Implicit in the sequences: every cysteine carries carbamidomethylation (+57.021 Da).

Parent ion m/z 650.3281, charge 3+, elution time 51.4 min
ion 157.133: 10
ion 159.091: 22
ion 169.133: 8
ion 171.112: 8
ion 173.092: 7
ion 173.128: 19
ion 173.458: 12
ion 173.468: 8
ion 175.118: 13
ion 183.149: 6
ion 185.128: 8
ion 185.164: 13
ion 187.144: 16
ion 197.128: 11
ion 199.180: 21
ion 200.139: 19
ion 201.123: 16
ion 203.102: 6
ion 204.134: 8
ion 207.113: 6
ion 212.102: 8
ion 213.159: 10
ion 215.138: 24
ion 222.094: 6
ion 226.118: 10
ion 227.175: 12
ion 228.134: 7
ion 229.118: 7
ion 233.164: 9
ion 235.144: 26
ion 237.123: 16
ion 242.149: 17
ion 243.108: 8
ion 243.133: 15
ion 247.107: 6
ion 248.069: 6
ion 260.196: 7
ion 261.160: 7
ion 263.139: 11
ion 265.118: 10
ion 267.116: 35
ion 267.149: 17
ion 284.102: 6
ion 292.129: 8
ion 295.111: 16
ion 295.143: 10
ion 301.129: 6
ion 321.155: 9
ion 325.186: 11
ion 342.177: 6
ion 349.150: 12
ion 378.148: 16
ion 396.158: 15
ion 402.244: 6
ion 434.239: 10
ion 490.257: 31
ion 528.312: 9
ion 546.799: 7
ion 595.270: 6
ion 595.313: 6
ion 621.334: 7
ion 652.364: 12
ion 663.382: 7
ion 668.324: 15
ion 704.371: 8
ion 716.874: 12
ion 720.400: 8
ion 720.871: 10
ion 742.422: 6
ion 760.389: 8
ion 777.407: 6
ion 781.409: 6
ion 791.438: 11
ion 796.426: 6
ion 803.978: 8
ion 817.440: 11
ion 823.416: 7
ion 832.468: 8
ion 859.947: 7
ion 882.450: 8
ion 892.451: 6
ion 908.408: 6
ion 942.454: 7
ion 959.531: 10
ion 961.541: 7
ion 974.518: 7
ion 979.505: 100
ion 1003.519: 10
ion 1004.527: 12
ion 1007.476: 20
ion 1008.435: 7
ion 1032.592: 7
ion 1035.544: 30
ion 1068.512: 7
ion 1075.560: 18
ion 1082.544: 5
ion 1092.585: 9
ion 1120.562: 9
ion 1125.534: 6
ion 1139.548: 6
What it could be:
1. MYTLGSGFIPSANHAGGLR (90%)
Modifications: none
Formula: C86H133N25O25S
Explained intensity: 27%
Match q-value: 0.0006
Order not fixed by the main ion series: M1-Y2, G5-F8, S11-A15, G16-L18
Marked peaks:
y1+: 175.118
y4+: 402.244
y9+: 882.450
y10+: 979.505
y10++: 490.257
y11+: 1092.585
y11++: 546.799
y15++: 720.871
y16++: 777.407
b2+: 295.111
b3+: 396.158
y11-NH3+: 1075.560
b3-H2O+: 378.148
a2+: 267.116
internal GGL: 228.134
internal SGF: 292.129
internal GSGF: 349.150

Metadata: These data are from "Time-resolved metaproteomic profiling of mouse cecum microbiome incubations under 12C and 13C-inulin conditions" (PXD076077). Cleavage enzyme: trypsin. The fragmentation method was HCD, and the measurements were made on Orbitrap Fusion.